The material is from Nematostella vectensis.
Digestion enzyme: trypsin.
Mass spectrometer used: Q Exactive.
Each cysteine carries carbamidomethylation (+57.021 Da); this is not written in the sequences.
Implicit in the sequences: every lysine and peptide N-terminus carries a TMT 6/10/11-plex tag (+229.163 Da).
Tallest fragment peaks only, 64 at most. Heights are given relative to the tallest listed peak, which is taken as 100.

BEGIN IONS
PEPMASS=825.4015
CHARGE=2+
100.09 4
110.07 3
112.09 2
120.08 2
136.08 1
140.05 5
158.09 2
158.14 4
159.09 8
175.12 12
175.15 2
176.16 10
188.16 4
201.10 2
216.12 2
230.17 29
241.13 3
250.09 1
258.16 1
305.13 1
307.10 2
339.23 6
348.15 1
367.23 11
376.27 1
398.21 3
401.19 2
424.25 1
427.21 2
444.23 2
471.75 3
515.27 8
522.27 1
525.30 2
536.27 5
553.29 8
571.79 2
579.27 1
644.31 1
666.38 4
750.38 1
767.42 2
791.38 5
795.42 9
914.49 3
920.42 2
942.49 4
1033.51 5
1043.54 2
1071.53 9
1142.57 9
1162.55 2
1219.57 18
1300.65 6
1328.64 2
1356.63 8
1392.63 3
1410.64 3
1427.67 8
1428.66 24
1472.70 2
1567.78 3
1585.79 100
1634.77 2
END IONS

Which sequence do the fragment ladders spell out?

Precursor (2+) at m/z 825.4015: neutral mass 1648.788 Da.

b ladder from the N-terminus, baseline proton = 1.007:
b1 367.23: +366.22 = H with the terminal +229.16
b2 424.25: +57.02 = G
b3 553.29: +129.04 = E
b4 666.38: +113.09 = L/I
b5 795.42: +129.04 = E
b6 942.49: +147.07 = F
b7 1071.53: +129.04 = E
b8 1142.57: +71.04 = A
b9 1328.64: +186.07 = W
The last b ion falls 303.15 short of MH+ minus water, which corresponds to a gap that fits M(+15.99) + R (order open)

Putting the steps together: HGELEFEAW[303.15]. This is not a full sequence. Mass does not tell L from I, so L stands for either.

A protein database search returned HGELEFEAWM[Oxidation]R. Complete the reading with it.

The gap of 303.15 is M[Oxidation]R, calculated 303.137.
The whole peptide comes to 1648.787 Da, against 1648.788 measured.

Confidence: 0.99
Identified fragments: tag ion (230.17); y10-CH4SO+ (1219.57); y1+ (175.12); b1+ (367.23); b8+ (1142.57); b7+ (1071.53); b5+ (795.42); imm W (159.09); b3+ (553.29); y4-CH4SO+ (515.27); a1+ (339.23); a9+ (1300.65); b7++ (536.27); y6-CH4SO+ (791.38); y8-CH4SO+ (1033.51); b4+ (666.38); b6+ (942.49); imm H (110.07); b5++ (398.21); a6+ (914.49); b6++ (471.75); a7+ (1043.54); y1-NH3+ (158.09); imm F (120.08); b8++ (571.79); imm R-NH3 (112.09); y7-CH4SO+ (920.42); y9-CH4SO+ (1162.55); y3-CH4SO+ (444.23); a3+ (525.30); b9+ (1328.64); a5+ (767.42); b2+ (424.25); y2-CH4SO+ (258.16); y4+ (579.27); y5-CH4SO+ (644.31); y2-NH3+ (305.13); internal FEA (348.15)